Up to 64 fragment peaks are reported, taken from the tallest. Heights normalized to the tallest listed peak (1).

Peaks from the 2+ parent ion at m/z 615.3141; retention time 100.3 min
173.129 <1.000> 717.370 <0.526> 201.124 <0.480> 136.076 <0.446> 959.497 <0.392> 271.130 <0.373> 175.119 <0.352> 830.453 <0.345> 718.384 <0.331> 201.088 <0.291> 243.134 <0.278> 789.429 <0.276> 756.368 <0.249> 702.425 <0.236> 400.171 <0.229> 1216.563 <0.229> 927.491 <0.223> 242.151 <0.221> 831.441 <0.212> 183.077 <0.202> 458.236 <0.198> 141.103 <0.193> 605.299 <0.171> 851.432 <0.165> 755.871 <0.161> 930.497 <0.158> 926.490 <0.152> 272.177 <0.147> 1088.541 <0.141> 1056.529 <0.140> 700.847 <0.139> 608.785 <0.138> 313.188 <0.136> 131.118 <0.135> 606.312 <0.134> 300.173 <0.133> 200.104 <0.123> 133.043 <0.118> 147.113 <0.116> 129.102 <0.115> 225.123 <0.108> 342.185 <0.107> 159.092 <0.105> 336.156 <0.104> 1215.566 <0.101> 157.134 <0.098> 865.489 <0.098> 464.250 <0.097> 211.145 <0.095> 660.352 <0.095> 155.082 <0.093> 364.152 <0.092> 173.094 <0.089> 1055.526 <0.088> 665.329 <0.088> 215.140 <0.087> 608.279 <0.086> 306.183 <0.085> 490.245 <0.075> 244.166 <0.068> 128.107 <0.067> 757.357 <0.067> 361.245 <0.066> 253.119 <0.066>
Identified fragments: 159.09 imm(W); 175.12 y1; 243.13 a2; 253.12 b2-H2O; 271.13 b2; 400.17 b3; 490.25 y3; 606.31 precursor-H2O++; 660.35 y5; 717.37 y6; 830.45 y7; 959.50 y8; 1088.54 y9
Assignment: (ac)-VEELGGIWER (moderate, 75%)
Neutral mass: 1228.614 Da

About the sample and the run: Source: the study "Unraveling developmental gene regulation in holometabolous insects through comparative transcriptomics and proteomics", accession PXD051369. Organism: Bombyx mori. Recorded for this sample: material: whole animal; time: pupa, day 3 post-pupation; stage: pupa. The digest was prepared with trypsin. Tandem mass spectra were obtained on Orbitrap Exploris 480 by means of HCD fragmentation.